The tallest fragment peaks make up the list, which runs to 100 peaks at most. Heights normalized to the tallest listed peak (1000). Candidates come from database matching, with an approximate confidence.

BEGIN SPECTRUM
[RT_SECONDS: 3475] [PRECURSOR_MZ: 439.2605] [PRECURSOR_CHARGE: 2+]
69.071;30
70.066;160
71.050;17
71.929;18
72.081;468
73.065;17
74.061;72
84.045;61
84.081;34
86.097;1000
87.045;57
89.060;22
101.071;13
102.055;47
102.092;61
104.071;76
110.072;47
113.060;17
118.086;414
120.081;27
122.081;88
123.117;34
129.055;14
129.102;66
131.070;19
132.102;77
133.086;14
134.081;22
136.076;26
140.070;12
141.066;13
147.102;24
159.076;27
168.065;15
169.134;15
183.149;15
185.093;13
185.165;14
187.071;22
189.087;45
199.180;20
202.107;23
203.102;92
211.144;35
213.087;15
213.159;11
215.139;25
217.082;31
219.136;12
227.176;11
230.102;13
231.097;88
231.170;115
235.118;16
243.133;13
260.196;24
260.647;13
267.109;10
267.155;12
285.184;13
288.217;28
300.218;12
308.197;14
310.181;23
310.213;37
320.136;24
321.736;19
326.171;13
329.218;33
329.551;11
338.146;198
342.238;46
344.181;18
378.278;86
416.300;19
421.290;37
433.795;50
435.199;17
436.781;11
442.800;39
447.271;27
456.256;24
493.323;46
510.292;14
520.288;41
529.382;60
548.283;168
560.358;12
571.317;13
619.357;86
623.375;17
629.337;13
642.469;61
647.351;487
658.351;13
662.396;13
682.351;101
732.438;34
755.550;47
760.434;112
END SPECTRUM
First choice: AEHPIVIV
Probability correct: 95%
Modified residues: none | Formula: C41H68N10O11 | Theoretical neutral mass: 876.5069 Da | Explained intensity: 61% | Source protein: Probable ATP-dependent RNA helicase DHX37 (DHX37, Q8IY37) | Organism: Homo sapiens | Measured neutral mass: 876.506 Da | Stretches of unproven order: A1-H3
What each peak is: {"immonium L/I": 86.10, "b6": 647.35, "immonium V": 72.08, "y1": 118.09, "b3": 338.15, "b5": 548.28, "immonium P": 70.07, "y2": 231.17, "b7": 760.43, "a6": 619.36, "immonium E-H2O": 84.05, "immonium H": 110.07, "immonium E": 102.06, "a5": 520.29, "internal PIV": 310.21, "internal PI": 211.14, "a7": 732.44, "internal HPIV": 447.27, "b3-H2O": 320.14, "b4": 435.20, "internal HP": 235.12, "internal PI-CO": 183.15, "b6-H2O": 629.34, "y2-H2O": 213.16, "internal EH": 267.11}

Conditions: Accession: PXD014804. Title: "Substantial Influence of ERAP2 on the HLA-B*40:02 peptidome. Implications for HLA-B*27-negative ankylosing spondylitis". Species of origin: Homo sapiens. Sample conditions: strain: HMy2.C1R transfected with HLA-B*40:02; material: B lymphoblastoid cells; extract: HLA class I-bound peptides (W6/32 immunoaffinity, acid elution). Digestion protocol: none (no protease). Fragmentation by HCD; spectra measured on Q Exactive.